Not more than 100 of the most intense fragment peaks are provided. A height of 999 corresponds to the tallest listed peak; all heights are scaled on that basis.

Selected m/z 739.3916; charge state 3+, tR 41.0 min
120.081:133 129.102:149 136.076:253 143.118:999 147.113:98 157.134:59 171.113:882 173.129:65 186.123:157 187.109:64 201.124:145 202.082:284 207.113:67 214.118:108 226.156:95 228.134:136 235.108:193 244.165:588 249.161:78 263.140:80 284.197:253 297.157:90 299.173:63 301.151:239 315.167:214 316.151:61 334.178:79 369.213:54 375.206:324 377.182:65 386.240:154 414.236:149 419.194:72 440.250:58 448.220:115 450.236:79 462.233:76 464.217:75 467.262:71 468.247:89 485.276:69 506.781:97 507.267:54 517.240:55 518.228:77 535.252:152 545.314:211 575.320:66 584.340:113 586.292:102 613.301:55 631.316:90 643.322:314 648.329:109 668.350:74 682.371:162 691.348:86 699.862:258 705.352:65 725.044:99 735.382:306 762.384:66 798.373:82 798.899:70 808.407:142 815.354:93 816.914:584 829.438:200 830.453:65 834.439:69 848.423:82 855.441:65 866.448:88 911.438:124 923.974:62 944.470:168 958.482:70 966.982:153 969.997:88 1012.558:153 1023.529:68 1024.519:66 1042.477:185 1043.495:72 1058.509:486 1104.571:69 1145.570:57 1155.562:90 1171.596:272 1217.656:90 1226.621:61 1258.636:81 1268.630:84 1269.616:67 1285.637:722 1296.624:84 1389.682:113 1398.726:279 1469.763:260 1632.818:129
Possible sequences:
1. AVLSNVYAINLNDFHGIMPK - 99%
Elemental formula: C101H158N26O28S
Precursor error: +3.2 ppm
Bond coverage: 16 of 19
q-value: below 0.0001
Protein's organism: Cellulophaga lytica
Observed mass: 2215.153 Da
Order not fixed by the main ion series: A1-V2, S4-N5, G16-I17
Explained peaks: 147.113 -> y1 | 244.165 -> y2 | 375.206 -> y3 | 545.314 -> y5 | 682.371 -> y6 | 829.438 -> y7 | 944.470 -> y8 | 1058.509 -> y9 | 1171.596 -> y10 | 1285.637 -> y11 | 643.322 -> y11(2+) | 1398.726 -> y12 | 699.862 -> y12(2+) | 1469.763 -> y13 | 735.382 -> y13(2+) | 1632.818 -> y14 | 816.914 -> y14(2+) | 866.448 -> y15(2+) | 966.982 -> y17(2+) | 1023.529 -> y18(2+) | 171.113 -> b2 | 284.197 -> b3 | 485.276 -> b5 | 584.340 -> b6 | 129.102 -> y1-H2O | 226.156 -> y2-H2O | 691.348 -> y12-NH3(2+) | 808.407 -> y14-NH3(2+) | 467.262 -> b5-H2O | 468.247 -> b5-NH3 | 143.118 -> a2 | 173.129 -> internal LS-CO | 186.123 -> internal NV-CO | 201.124 -> internal LS | 202.082 -> internal SN | 207.113 -> internal YA-CO | 214.118 -> internal NV | 228.134 -> internal IN | 235.108 -> internal YA | 263.140 -> internal VY | 297.157 -> internal LSN-H2O | 299.173 -> internal AIN | 301.151 -> internal SNV | 315.167 -> internal LSN | 334.178 -> internal VYA | 377.182 -> internal NVY | 414.236 -> internal VLSN | 448.220 -> internal NVYA | 462.233 -> internal YAIN | 464.217 -> internal SNVY | 120.081 -> imm. F | 136.076 -> imm. Y

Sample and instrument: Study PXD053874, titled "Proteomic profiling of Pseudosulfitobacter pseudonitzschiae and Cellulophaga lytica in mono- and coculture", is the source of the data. The study's record names Cellulophaga lytica and Pseudosulfitobacter pseudonitzschiae. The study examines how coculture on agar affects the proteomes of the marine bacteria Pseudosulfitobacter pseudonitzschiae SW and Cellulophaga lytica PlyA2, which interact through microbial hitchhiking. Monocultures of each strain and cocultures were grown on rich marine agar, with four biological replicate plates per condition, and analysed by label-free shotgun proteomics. Experimental condition: material: cells from agar colonies; medium: RMAR agar (1.2% agar). For digestion, trypsin was used. Spectra were recorded on Orbitrap Exploris 480 using HCD fragmentation.